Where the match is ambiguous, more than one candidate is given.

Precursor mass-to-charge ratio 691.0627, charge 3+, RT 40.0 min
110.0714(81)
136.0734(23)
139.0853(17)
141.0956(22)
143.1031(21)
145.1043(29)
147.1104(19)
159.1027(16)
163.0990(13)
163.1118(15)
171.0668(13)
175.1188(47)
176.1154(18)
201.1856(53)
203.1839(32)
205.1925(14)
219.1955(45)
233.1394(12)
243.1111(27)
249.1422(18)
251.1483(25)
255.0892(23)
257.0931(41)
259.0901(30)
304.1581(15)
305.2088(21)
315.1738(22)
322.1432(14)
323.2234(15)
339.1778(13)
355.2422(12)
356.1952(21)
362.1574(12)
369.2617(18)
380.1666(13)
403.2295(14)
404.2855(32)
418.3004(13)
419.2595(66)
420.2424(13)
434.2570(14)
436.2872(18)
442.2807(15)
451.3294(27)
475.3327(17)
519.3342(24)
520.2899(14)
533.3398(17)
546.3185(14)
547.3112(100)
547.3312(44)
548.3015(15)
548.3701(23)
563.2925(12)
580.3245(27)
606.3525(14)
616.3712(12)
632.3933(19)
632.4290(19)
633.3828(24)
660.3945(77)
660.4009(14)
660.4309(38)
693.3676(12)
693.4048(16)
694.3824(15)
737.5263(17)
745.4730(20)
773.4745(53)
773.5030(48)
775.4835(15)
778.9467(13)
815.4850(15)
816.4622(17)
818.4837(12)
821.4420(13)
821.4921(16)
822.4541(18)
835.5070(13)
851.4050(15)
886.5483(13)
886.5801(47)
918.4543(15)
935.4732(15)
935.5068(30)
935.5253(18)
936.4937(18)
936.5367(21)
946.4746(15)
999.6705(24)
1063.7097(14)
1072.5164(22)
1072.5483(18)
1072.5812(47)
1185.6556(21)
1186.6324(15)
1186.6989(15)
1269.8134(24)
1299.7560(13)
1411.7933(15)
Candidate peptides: {"[+304.2054]-NQLLLLHNQLLYER": "strong"}
Formula: C87[13C]7H155N26[15N]O25; Calculated mass: 2070.1893 Da; Precursor error: -11.1 ppm; Share of listed intensity explained: 28%; Cleavages seen: 11 of 13; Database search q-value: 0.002; Species: Felis catus
Peak annotations: imm H at 110.0714, imm Y at 136.0734, y1+ at 175.1188, y2+ at 304.1581, internal NQL at 356.1952, internal HNQ at 380.1666, b1+ at 419.2595, b2+ at 547.3112, y4-NH3+ at 563.2925, a3+ at 632.3933, b3+ at 660.4009, y5+ at 693.4048, b4+ at 773.4745, y6+ at 821.4420, b5+ at 886.5801, y7-NH3+ at 918.4543, y7+ at 935.5068, y8+ at 1072.5483, y9+ at 1185.6556, y11+ at 1411.7933

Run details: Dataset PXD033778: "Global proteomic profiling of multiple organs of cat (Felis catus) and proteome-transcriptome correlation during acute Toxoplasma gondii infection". The sample derives from Felis catus. The proteins had been digested by trypsin. Which instrument? TripleTOF 5600.